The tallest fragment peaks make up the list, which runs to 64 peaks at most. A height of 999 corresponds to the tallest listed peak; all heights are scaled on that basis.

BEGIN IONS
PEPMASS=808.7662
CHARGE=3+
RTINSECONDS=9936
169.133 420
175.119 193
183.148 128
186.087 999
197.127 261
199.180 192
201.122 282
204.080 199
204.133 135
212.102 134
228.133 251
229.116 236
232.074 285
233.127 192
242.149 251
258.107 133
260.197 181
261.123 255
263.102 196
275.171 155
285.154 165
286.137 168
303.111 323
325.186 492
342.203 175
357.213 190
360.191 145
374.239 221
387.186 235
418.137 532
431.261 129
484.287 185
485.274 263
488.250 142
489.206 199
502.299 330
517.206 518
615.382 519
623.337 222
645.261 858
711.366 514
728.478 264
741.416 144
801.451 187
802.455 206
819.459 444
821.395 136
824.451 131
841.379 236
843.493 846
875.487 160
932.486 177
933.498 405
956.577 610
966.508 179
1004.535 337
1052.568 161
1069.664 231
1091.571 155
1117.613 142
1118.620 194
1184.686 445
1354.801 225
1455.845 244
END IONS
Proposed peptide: C[Carbamidomethyl]AADVQPVQTGLDLLDILQQVK
Probability correct: 99%
Mods: carbamidomethylation on C1
Chemical formula: C105H178N28O35S
Calculated monoisotopic mass: 2423.2730 Da
Precursor error: +1.5 ppm
Intensity explained: 59%
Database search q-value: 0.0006
Taxon: Mus musculus
Measured neutral mass: 2423.277 Da
Termini: one end was not made by the enzyme
Interpreted peaks:
m/z 374.24: y3
m/z 502.30: y4
m/z 615.38: y5
m/z 728.48: y6
m/z 843.49: y7
m/z 956.58: y8
m/z 1069.66: y9
m/z 1184.69: y10
m/z 1354.80: y12
m/z 1455.85: y13
m/z 232.07: b2
m/z 303.11: b3
m/z 418.14: b4
m/z 517.21: b5
m/z 645.26: b6
m/z 841.38: b8
m/z 357.21: y3-NH3
m/z 484.29: y4-H2O
m/z 485.27: y4-NH3
m/z 1052.57: y19-H2O++
m/z 204.08: a2
m/z 169.13: internal-PV-CO
m/z 197.13: internal-PV
m/z 201.12: internal-LD-CO
m/z 228.13: internal-VQ
m/z 229.12: internal-LD
m/z 242.15: internal-LQ
m/z 258.11: internal-AAD
m/z 286.14: internal-ADV
m/z 325.19: internal-VQP
m/z 342.20: internal-LDL
m/z 387.19: internal-TGLD

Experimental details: Species: Mus musculus. Sample conditions: genotype: wild type. The peptides result from digestion with trypsin. Fragment spectra were generated by HCD and measured on Q Exactive Plus.